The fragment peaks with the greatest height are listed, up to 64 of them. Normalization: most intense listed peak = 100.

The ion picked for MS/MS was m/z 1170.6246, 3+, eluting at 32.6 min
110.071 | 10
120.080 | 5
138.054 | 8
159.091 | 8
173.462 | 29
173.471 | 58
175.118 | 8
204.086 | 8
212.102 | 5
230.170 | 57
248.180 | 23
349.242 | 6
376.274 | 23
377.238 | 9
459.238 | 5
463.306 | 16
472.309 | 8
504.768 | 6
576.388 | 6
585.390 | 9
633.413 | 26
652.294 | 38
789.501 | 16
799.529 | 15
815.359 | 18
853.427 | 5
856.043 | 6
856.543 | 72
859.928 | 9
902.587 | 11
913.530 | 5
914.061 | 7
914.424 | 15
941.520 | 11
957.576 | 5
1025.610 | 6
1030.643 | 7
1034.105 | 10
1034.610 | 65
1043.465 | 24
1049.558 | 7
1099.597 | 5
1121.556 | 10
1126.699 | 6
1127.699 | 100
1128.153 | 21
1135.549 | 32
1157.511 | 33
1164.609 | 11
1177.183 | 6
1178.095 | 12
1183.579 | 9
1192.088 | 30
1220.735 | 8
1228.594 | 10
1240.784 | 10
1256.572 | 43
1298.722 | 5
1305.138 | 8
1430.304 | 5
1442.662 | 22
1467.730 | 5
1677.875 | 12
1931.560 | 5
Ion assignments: y1 376.274 | y2 463.306 | y3 576.388 | y4 633.413 | y6 789.501 | y7 902.587 | y9 1030.643 | y10 1127.699 | y11 1240.784 | y12^2+ 799.529 | y13^2+ 856.543 | y14^2+ 914.061 | y15^2+ 957.576 | y17^2+ 1034.610 | y19^2+ 1177.183 | y21^2+ 1298.722 | b1 377.238 | b3 652.294 | b4 815.359 | b5 914.424 | b6 1043.465 | b7 1157.511 | b8 1256.572 | b9 1442.662 | b15^2+ 1135.549 | b16^2+ 1192.088 | b23^2+ 1467.730 | y17-18^2+ 1025.610 | b16-17^2+ 1183.579 | a1 349.242 | p-18^3+ 1164.609 | int(NK[+229.1629]) 472.309 | int(NK[+229.1629]I) 585.390 | Imm-F 120.080 | Imm-W 159.091 | whole tag 230.170
Top hit: [+229.1629]-FC[+57.0215]DYVENVWPGSN[+0.9840]NK[+229.1629]IPGALGVGLSK[+229.1629] (0.65); [+229.1629]-FC[+57.0215]DYVENVWPGSNN[+0.9840]K[+229.1629]IPGALGVGLSK[+229.1629] (0.35)
Too few site-determining ions to place the modification firmly.

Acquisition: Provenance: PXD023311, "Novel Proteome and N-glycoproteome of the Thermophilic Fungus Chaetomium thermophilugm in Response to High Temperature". Source species: Thermochaetoides thermophila. Conditions of this sample: strain: CGMCC 3.17990; material: mycelium; medium: CCM medium; time: 3 days growth; temperature: 30, 50 and 55 °C mixed in one TMT set; fraction: 16. The peptides come from proteins digested with trypsin. Acquisition details: instrument Q Exactive Plus, fragmentation HCD.